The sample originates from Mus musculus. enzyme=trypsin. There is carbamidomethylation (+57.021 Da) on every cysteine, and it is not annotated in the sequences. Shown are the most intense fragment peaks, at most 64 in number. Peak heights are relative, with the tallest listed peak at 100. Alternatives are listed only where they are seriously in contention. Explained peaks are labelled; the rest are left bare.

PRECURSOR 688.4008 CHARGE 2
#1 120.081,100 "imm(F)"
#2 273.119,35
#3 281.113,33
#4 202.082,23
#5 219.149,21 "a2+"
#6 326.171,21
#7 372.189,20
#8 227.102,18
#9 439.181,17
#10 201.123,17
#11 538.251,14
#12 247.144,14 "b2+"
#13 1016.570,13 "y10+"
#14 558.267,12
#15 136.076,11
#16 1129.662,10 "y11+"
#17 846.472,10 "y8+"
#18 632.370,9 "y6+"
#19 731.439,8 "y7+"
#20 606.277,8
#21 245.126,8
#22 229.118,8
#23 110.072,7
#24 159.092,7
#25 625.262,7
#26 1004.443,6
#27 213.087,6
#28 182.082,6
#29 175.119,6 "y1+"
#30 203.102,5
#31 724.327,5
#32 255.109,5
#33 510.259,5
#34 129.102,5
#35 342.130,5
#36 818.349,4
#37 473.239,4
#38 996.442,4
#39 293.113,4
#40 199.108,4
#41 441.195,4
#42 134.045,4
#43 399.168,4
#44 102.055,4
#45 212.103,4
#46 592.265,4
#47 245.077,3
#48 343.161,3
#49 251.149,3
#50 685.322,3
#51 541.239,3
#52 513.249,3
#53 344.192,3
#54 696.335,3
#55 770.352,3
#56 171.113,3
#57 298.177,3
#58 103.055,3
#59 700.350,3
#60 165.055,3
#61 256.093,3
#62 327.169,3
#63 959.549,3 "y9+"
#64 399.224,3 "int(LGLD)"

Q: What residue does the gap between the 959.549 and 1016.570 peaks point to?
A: The observed gap, 57.021, agrees with the residue mass of glycine (G), 57.021.

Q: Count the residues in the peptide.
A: A total of 13 residues.

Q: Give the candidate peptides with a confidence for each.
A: FVLGLDVGSTVIR (prob. 0.99)

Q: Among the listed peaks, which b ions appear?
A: b2.